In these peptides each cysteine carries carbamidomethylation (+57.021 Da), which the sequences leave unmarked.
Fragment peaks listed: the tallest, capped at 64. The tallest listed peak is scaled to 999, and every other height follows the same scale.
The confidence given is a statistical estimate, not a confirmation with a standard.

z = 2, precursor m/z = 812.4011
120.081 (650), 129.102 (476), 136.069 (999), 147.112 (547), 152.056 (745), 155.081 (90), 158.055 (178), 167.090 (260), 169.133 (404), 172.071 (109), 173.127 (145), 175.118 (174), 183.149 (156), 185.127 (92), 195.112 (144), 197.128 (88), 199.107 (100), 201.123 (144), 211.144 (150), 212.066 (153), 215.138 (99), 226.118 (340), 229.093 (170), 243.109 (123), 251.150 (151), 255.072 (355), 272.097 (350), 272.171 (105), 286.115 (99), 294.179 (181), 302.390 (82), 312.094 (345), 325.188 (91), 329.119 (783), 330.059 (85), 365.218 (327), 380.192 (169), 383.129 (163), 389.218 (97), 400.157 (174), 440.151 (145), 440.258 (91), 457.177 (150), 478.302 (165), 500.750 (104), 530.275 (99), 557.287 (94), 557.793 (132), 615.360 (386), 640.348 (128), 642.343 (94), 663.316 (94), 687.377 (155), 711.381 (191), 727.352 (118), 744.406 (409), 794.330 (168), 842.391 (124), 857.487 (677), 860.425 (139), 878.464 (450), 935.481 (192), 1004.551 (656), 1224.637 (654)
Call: [+43.0058]-NNGAGYFLEHLAFK
Confidence: 0.80
Not ruled out: other (prob. 0.20)
Fragment matches:
120.081 650 immonium F
129.102 476 y1-H2O
136.069 999 ?
147.112 547 y1
152.056 745 ?
155.081 90 ?
158.055 178 b1
167.090 260 ?
169.133 404 ?
172.071 109 internal NG
173.127 145 ?
175.118 174 ?
183.149 156 ?
185.127 92 internal LA
195.112 144 ?
197.128 88 ?
199.107 100 ?
201.123 144 ?
211.144 150 ?
212.066 153 ?
215.138 99 ?
226.118 340 ?
229.093 170 ?
243.109 123 internal NGA
251.150 151 internal HL
255.072 355 b2-NH3
272.097 350 b2
272.171 105 ?
286.115 99 ?
294.179 181 y2
302.390 82 ?
312.094 345 b3-NH3
325.188 91 ?
329.119 783 b3
330.059 85 ?
365.218 327 y3
380.192 169 internal LEH
383.129 163 b4-NH3
389.218 97 ?
400.157 174 b4
440.151 145 b5-NH3
440.258 91 ?
457.177 150 b5
478.302 165 y4
500.750 104 ?
530.275 99 ?
557.287 94 ?
557.793 132 ?
615.360 386 y5
640.348 128 ?
642.343 94 ?
663.316 94 ?
687.377 155 ?
711.381 191 ?
727.352 118 ?
744.406 409 y6
794.330 168 ?
842.391 124 ?
857.487 677 y7
860.425 139 ?
878.464 450 ?
935.481 192 ?
1004.551 656 y8
1224.637 654 y10

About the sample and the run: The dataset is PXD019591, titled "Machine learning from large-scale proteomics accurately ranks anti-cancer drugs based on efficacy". This one is from Homo sapiens. The sample: material: cancer cell line. For digestion, trypsin was used. MS instrument: Q Exactive Plus.